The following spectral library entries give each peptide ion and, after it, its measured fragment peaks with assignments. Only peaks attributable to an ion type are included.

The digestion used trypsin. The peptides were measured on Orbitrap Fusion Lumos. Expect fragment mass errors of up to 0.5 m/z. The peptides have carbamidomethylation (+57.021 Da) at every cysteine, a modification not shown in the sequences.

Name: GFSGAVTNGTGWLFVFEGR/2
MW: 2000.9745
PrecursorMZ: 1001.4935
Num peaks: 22
232.2 7 y2+
392.3 8 a5+
420.2 9 b5+
501.3 8 b6-H2O+
508.3 19 y4+
519.3 7 b6+
607.4 16 y5+
754.4 22 y6+
867.6 19 y7+
1053.6 17 y8+
1110.6 34 y9+
1211.7 23 y10+
1212.8 7 y10+ iso1
1220.7 7 a13+
1250.7 7 y11-H2O+
1268.7 48 y11+
1364.7 11 y12-H2O+
1382.7 46 y12+
1466.7 17 y13-NH3+ or a15+
1483.7 100 y13+
1565.8 7 y14-NH3+
1582.8 29 y14+
Certainty: firm

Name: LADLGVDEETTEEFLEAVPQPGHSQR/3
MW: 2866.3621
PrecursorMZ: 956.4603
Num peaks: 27
681.7 23 y6+
809.6 3 y7+
813.7 2 b8+
906.7 100 y8+
942.7 3 b9+
963.6 3 y17++
972.6 3 b18-H2O++
981.6 3 b18++
1005.7 14 y9+
1043.7 2 b10+
1058.7 2 y10-H2O+
1076.7 17 y10+
1187.7 3 y11-H2O+
1199.8 7 y21++
1205.8 21 y11+
1255.7 3 b12-H2O+
1273.7 3 b12+
1284.9 2 y23++
1318.8 11 y12+
1384.7 3 b13-H2O+
1402.7 9 b13+
1465.8 9 y13+
1531.8 2 b14-H2O+
1549.8 4 b14+
1594.9 6 y14+
1723.9 4 y15+
1824.9 3 y16+
Certainty: firm

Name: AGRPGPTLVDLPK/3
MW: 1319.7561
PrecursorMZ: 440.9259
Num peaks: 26
226.3 11 y2-H2O+
244.3 73 y2+
268.8 19 b6++
285.2 14 b3+
310.3 14 b7-H2O++
319.5 19 b7++
357.3 29 y3+
366.8 27 b8-H2O++
375.9 17 b8++
425.3 5 b9++
435.2 30 precursor-H2O+++
472.4 63 y4+
473.6 15 y4+ iso1
553.4 5 y5-H2O+
571.4 100 y5+
616.6 16 y12-H2O++
619.4 59 b7-H2O+
625.6 23 y12++
637.4 70 b7+
684.5 48 y6+
732.4 13 b8-H2O+
750.4 51 b8+
767.5 6 y7-H2O+
785.5 27 y7+
946.6 18 b10-H2O+
964.6 6 b10+
Certainty: firm

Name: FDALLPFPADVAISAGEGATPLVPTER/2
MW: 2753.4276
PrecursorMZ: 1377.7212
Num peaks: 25
263.1 8 b2+
334.1 33 b3+
419.3 12 a4+
447.1 33 b4+
502.3 57 y4+
532.4 9 a5+
560.3 10 b5+
601.2 8 y5+
811.5 67 y7+
912.6 16 y8+
954.5 8 b9-H2O+
976.2 6 y20++
983.5 7 y9+
1040.6 29 y10+
1154.8 13 y23++
1226.7 39 y12+
1279.6 6 y13-H2O+
1297.8 27 y13+
1384.8 96 y14+
1479.8 8 y15-H2O+
1497.8 29 y15+
1568.8 65 y16+
1667.9 35 y17+
1783.0 17 y18+
1951.1 100 y20+
Certainty: firm